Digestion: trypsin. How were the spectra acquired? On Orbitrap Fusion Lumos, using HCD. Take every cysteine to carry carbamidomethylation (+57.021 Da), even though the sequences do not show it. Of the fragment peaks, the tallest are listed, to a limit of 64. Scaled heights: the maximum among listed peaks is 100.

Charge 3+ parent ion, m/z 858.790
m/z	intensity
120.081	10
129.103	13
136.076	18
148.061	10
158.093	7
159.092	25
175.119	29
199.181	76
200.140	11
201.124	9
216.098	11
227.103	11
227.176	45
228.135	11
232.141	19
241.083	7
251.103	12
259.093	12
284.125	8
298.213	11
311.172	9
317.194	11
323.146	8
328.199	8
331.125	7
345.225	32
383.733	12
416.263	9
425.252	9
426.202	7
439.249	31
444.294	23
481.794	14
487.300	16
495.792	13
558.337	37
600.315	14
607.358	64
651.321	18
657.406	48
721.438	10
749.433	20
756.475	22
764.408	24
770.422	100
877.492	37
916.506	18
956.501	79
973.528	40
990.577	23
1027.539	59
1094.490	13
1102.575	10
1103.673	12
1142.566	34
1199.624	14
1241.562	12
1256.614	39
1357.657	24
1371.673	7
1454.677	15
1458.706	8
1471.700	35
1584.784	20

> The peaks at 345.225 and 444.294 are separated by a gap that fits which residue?
The gap amounts to 99.069; the matching residue is valine (V) at residue mass 99.068.

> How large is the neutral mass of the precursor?
Applying (m/z − 1.00728) × 3 yields 2573.348 Da.

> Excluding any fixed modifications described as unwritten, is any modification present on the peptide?
None to report.

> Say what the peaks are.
{"y1": 175.119, "y2": 232.141, "y3": 345.225, "y4": 444.294, "y5": 607.358, "y6": 770.422, "y7": 956.501, "y8": 1027.539, "y9": 1142.566, "y10": 1256.614, "y11": 1357.657, "y12": 1471.700, "y13": 1584.784, "b2": 227.176, "b3": 298.213, "b7": 749.433, "b8": 877.492, "b8 2+": 439.249, "b9": 990.577, "b9 2+": 495.792, "y1-NH3": 158.093, "y3-NH3": 328.199, "y12-NH3": 1454.677, "a2": 199.181, "a7": 721.438, "int(LN-CO)": 200.140, "int(NT)": 216.098, "int(LN)": 228.135, "int(GHQ)": 323.146, "int(TND)": 331.125, "int(YYV)": 426.202, "immonium Y": 136.076, "immonium W": 159.092}

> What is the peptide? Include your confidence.
1. LLAEKGHQILNTNDAWYYVLGR (confidence 99%)
Further peaks fit a co-eluting peptide: GAASSTDSLDTLSNGPEGCVVAAVAAR/3 at m/z 859.42, with y3 317.194, y4 416.263, y5 487.300, y6 558.337, y7 657.406, y8 756.475, y9 916.506, y10 973.528, y11 1102.575, y12 1199.624